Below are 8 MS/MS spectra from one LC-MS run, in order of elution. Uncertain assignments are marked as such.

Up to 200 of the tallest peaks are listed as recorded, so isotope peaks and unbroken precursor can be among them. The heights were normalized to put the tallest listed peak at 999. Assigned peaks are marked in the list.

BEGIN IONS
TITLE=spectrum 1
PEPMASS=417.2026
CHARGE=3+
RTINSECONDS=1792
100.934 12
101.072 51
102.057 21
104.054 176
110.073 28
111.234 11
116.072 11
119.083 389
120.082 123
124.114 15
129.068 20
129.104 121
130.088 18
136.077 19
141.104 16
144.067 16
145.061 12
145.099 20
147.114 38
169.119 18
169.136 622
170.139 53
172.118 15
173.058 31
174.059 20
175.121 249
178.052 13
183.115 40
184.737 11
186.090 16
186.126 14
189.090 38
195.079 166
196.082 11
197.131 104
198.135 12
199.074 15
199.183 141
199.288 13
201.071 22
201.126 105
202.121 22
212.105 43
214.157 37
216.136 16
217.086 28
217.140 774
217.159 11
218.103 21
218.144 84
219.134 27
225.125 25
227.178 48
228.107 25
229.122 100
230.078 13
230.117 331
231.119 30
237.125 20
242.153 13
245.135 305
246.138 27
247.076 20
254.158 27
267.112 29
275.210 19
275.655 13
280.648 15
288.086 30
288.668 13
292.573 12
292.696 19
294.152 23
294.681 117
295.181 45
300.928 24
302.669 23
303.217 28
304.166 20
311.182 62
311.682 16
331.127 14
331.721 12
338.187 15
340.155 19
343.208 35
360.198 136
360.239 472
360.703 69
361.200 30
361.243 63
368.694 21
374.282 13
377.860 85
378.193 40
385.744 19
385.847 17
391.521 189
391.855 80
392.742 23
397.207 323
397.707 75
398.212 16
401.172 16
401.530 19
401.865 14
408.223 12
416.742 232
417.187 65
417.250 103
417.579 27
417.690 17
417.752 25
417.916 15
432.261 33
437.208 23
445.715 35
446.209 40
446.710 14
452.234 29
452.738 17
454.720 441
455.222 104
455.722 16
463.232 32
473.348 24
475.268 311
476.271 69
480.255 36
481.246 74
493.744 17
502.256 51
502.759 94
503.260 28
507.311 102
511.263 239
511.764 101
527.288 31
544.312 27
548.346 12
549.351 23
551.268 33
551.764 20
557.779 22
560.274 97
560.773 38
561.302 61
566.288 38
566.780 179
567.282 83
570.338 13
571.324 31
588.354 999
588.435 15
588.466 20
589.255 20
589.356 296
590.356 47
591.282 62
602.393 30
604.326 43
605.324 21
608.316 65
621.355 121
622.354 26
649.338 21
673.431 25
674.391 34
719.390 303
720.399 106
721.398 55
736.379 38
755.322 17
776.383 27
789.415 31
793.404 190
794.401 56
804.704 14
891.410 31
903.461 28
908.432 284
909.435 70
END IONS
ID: unidentified

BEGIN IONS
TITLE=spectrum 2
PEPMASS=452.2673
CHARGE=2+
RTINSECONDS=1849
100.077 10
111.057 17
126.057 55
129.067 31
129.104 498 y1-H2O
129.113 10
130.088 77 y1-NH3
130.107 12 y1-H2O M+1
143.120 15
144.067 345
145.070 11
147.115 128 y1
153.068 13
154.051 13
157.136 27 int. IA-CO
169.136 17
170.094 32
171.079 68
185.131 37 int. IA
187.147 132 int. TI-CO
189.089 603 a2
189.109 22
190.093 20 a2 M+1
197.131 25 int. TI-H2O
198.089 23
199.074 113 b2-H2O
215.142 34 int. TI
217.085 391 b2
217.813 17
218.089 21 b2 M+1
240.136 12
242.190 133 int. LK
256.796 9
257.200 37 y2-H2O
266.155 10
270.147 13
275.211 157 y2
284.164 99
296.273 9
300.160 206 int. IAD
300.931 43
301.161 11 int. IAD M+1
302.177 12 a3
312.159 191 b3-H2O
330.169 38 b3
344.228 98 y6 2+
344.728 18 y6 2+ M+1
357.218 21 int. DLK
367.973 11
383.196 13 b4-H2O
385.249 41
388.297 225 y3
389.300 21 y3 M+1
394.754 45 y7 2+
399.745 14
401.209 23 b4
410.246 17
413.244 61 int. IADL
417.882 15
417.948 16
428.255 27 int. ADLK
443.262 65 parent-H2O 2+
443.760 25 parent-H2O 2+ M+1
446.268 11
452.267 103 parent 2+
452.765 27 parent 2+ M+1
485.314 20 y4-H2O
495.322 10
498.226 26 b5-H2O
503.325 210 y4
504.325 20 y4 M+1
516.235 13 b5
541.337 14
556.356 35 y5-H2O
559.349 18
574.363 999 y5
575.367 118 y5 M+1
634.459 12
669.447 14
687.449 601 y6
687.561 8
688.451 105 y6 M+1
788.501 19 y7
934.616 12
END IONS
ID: DTIADLKK
Certainty: near certain
Other contenders: -

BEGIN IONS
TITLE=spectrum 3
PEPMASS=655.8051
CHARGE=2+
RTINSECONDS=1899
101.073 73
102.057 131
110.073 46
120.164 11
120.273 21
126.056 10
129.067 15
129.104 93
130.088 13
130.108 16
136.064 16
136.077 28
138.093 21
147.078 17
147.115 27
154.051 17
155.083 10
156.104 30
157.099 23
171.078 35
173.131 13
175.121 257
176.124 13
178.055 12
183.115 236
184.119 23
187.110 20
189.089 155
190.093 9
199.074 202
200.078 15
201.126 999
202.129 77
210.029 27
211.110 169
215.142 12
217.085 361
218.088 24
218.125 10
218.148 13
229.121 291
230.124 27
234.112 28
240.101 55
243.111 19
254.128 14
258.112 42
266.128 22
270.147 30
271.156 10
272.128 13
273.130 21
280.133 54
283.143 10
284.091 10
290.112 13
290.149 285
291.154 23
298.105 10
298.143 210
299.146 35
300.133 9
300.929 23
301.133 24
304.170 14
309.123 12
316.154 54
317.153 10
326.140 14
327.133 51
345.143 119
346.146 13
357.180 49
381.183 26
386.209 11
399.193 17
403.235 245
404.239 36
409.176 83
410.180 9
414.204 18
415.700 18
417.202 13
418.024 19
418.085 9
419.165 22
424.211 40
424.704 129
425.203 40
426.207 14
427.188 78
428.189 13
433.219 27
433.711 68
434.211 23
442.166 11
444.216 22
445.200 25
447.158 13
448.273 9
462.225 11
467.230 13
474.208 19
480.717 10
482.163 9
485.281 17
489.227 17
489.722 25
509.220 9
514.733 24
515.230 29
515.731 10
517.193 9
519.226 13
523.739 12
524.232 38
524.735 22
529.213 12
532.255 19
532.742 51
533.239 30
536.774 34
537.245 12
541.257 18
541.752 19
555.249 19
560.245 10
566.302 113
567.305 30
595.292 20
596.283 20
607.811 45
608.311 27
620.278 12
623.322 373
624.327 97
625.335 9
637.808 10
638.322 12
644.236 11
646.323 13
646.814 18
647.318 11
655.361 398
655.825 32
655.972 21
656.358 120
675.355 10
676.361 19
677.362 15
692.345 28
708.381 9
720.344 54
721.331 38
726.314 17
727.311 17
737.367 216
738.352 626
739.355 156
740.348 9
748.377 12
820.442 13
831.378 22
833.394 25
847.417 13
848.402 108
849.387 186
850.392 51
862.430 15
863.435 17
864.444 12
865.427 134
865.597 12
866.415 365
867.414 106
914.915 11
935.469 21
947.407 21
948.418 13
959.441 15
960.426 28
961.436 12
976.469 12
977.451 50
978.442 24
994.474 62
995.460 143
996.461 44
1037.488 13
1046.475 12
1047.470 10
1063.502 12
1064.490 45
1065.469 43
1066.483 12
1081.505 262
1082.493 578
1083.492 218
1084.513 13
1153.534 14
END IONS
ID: none found

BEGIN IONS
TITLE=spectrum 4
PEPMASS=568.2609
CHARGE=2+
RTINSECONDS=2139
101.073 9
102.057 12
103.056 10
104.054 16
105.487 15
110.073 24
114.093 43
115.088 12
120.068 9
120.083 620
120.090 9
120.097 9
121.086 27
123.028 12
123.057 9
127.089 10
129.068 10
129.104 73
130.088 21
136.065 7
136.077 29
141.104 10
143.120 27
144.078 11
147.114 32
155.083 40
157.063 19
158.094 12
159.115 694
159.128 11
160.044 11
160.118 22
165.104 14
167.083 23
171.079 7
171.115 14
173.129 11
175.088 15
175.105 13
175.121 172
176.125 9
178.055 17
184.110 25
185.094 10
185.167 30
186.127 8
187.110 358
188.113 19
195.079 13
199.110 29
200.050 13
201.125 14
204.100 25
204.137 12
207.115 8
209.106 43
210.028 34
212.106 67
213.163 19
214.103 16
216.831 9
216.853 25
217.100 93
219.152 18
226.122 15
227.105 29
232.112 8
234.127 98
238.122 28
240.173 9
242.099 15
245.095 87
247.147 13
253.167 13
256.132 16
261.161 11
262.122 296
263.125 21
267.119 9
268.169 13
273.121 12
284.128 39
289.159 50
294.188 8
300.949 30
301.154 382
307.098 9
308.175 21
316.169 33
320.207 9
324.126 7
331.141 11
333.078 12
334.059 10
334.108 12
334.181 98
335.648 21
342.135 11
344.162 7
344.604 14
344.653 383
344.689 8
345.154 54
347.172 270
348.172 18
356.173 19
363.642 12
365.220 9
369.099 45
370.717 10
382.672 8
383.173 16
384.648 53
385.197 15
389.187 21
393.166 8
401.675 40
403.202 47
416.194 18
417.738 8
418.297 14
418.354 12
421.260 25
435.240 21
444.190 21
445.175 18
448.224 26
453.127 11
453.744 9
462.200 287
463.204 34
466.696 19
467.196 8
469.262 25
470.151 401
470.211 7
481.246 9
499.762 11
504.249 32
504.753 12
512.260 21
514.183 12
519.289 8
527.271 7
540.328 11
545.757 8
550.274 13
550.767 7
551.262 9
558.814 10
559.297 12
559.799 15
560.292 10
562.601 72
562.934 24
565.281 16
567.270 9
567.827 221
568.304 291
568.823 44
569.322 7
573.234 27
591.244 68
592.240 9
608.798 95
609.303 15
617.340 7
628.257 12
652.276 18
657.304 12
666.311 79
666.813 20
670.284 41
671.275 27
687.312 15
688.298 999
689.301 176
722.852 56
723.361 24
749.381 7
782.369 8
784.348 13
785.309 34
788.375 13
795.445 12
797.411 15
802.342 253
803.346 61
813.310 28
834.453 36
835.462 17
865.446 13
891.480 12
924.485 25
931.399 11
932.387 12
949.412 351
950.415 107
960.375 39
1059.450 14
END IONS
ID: unassigned

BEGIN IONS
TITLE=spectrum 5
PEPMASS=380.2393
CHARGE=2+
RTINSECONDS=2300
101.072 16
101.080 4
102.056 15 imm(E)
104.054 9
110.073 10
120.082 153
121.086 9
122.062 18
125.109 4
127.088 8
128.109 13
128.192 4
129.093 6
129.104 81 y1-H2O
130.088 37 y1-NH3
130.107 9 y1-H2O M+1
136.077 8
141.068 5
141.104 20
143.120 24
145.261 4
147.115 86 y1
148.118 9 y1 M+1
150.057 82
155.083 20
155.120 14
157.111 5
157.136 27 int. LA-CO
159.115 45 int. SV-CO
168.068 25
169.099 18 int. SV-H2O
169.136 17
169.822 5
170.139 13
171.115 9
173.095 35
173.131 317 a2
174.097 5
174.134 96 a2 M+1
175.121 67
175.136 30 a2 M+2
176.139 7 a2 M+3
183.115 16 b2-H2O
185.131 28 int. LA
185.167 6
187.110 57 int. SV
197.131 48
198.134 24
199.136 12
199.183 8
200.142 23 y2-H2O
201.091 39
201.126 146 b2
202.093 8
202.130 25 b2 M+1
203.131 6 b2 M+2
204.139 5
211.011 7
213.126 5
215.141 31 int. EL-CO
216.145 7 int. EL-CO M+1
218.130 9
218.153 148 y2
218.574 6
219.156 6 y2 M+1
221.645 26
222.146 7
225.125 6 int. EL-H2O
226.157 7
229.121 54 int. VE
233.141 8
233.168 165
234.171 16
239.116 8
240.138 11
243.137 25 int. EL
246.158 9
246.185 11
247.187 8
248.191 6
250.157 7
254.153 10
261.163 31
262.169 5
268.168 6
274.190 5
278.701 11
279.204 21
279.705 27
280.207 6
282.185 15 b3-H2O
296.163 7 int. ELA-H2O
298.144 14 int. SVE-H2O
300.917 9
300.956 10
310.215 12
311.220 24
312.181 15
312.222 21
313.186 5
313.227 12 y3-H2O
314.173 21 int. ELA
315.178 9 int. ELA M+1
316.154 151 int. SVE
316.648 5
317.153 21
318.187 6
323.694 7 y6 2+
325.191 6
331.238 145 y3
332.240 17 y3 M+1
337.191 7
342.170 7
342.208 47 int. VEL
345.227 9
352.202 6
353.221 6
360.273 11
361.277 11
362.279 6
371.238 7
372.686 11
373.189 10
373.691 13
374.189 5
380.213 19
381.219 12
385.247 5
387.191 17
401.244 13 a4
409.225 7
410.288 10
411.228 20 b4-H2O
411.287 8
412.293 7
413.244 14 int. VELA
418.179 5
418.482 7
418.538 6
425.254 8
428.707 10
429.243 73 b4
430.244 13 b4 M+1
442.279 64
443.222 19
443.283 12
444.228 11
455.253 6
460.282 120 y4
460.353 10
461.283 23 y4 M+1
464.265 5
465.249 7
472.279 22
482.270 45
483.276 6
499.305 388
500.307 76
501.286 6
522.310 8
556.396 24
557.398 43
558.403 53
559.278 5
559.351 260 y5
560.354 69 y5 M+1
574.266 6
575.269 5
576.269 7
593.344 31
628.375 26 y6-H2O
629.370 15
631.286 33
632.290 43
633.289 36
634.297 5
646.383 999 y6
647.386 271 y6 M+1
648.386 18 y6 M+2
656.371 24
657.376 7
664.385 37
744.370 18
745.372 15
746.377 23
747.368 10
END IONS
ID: ISVELAK
Certainty: very likely
Other contenders: -
Another precursor seems to contribute: IFGPVAR, charge 2, m/z 380.23; its peaks: 175.121 is y1, 246.158 is y2, 261.163 is b2, 318.187 is b3, 345.227 is y3, 442.279 is y4, 499.305 is y5

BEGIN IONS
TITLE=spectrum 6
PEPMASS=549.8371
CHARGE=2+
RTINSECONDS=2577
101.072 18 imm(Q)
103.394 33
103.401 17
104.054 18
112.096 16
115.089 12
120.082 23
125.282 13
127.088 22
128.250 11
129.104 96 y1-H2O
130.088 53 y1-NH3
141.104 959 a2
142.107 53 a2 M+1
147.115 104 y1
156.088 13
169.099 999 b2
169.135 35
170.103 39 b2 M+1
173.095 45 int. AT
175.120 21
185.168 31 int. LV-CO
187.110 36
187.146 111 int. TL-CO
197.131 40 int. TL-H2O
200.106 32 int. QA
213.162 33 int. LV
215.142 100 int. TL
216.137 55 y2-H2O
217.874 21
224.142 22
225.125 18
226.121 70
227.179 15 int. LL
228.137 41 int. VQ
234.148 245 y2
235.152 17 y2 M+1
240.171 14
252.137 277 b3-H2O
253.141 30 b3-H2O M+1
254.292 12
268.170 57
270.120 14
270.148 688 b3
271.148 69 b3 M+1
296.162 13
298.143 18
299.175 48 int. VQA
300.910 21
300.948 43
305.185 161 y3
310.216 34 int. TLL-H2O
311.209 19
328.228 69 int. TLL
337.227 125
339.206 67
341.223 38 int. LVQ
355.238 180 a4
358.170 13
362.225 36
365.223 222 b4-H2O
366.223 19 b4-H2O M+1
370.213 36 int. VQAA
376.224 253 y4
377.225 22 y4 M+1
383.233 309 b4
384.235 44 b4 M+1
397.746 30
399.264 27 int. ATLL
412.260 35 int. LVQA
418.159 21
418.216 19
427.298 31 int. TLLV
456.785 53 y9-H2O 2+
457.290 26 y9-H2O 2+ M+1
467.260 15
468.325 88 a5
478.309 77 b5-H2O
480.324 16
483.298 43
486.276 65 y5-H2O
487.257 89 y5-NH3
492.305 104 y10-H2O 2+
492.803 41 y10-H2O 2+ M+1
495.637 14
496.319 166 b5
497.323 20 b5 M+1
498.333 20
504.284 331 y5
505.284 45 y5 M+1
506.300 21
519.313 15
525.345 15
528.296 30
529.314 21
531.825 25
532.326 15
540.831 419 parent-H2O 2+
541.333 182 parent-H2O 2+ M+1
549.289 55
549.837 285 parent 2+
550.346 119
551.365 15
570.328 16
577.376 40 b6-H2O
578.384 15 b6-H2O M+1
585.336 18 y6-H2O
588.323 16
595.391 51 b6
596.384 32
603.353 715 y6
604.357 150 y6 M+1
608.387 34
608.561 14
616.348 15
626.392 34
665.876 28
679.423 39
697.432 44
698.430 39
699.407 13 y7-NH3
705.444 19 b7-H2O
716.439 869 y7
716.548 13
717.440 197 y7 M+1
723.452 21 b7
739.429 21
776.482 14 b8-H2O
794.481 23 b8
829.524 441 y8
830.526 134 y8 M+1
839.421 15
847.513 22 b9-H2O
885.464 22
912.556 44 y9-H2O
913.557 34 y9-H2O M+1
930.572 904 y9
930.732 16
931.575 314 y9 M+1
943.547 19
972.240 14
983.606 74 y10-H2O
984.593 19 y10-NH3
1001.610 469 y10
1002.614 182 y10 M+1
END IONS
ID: PATLLVQAASK
Certainty: very likely
Other contenders: -

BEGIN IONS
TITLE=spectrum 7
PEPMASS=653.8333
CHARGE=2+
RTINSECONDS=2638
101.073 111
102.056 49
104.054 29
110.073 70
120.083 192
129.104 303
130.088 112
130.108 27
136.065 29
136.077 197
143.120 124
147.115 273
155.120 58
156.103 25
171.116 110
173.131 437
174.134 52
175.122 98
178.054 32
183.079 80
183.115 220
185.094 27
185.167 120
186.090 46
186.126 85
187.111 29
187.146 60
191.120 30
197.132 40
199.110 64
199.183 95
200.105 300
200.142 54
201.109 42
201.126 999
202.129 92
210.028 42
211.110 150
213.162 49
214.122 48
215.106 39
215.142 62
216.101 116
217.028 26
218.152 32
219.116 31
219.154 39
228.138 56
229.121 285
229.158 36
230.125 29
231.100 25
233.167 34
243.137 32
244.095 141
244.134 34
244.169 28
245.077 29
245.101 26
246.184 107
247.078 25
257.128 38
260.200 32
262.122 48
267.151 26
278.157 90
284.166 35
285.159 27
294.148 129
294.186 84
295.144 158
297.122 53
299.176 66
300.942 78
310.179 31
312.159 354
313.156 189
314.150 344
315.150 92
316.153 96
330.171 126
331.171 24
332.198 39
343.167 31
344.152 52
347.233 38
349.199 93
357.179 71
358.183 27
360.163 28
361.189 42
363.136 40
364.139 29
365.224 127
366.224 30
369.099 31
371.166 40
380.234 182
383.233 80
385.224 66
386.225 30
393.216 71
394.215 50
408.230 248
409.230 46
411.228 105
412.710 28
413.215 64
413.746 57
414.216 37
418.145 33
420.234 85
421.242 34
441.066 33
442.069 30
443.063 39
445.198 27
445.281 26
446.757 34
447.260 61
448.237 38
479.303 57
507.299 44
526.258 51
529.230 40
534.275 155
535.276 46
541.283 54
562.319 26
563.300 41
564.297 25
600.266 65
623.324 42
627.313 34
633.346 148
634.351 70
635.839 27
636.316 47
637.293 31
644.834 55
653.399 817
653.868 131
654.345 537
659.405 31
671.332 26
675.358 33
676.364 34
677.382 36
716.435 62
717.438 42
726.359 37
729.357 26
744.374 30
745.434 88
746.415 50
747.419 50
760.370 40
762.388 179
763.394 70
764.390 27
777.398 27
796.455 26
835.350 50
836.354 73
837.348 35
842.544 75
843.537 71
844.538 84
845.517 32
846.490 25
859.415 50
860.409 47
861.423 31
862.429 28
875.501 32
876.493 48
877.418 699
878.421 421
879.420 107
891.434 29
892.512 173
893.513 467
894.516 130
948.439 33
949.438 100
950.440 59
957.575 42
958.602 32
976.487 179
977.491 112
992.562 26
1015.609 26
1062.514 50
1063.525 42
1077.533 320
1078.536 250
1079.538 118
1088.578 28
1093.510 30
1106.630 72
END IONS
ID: unknown

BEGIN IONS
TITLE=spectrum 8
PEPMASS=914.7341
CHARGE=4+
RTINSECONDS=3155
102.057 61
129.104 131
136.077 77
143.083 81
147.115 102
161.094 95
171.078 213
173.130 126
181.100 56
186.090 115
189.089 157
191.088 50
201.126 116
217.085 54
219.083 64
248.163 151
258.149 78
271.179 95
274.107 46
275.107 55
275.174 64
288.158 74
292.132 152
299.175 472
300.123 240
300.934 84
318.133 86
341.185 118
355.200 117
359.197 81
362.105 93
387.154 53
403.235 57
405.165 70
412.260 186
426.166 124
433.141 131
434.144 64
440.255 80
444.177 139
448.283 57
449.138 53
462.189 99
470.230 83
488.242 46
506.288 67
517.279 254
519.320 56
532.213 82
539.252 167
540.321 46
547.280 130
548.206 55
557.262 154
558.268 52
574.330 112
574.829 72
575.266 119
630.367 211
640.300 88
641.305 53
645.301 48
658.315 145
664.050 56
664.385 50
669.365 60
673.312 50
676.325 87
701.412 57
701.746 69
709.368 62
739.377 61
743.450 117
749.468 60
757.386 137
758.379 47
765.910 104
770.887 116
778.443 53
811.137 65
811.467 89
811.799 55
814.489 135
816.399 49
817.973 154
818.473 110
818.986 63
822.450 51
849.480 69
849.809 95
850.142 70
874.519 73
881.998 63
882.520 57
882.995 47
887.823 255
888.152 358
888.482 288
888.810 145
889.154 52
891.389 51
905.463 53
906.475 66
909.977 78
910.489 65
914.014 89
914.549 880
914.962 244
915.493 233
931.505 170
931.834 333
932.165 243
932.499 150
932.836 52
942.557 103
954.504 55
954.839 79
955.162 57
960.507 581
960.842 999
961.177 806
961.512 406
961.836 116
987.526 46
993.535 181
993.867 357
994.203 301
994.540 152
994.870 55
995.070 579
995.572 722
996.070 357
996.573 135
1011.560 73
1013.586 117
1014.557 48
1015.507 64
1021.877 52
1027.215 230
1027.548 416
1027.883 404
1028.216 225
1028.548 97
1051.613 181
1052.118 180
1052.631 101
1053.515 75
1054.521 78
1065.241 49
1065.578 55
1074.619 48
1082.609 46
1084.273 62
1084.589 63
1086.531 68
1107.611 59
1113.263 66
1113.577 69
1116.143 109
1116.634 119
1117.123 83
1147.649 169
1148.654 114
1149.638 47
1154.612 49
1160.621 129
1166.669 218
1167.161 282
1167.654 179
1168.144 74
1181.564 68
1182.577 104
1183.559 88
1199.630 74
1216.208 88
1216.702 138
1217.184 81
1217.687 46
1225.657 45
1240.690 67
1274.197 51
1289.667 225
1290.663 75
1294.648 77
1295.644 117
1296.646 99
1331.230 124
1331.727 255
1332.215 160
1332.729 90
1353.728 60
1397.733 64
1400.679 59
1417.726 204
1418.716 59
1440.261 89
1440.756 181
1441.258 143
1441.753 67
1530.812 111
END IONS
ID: no confident match

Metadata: Sample conditions: material: bacterial cells; medium: meat simulation medium; time: exponential growth phase. The protease used was trypsin. The instrument was Q Exactive HF-X, and the fragmentation method was HCD.